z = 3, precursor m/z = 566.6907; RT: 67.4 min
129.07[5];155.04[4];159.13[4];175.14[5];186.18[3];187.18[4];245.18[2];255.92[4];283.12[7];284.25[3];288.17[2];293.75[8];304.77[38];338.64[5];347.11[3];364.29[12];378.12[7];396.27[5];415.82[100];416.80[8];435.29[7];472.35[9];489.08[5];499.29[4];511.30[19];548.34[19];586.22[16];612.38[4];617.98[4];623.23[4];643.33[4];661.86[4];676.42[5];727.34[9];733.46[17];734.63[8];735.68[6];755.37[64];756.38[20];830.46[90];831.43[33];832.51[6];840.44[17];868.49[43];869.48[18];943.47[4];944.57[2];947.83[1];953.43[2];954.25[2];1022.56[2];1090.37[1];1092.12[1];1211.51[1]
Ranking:
1. QRIIPFLPGKILFR: 99%
Chemical formula: C83H136N22O16
Error: -0.1 ppm
Bond coverage: 9 of 13
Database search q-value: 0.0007
Precursor neutral mass: 1697.050 Da
What each peak is:
  175.14 y1
  304.77 b5 2+
  338.64 y5 2+
  364.29 y9 3+
  415.82 y7 2+
  435.29 y3
  472.35 y8 2+
  511.30 b4
  548.34 y4
  676.42 y5
  727.34 a6
  733.46 y6
  734.63 y6 isotope
  755.37 b6
  756.38 b6 isotope
  830.46 y7
  831.43 y7 isotope
  868.49 b7
  869.48 b7 isotope
  943.47 y8
  944.57 y8 isotope
  1022.56 b9

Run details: The sample was sourced from Homo sapiens. Recorded for this sample: strain: MDA-MB-231; material: cell lysate; treatment: plated on fibrillar type I collagen; time: 90 min on collagen; extract: anti-GFP immunoprecipitation (GFP-Trap), on-bead digest. The protein sample was treated with trypsin for digestion. MS/MS on Orbitrap Fusion, fragmentation by HCD. Fragments were measured at unit resolution, so match them within 0.5 m/z.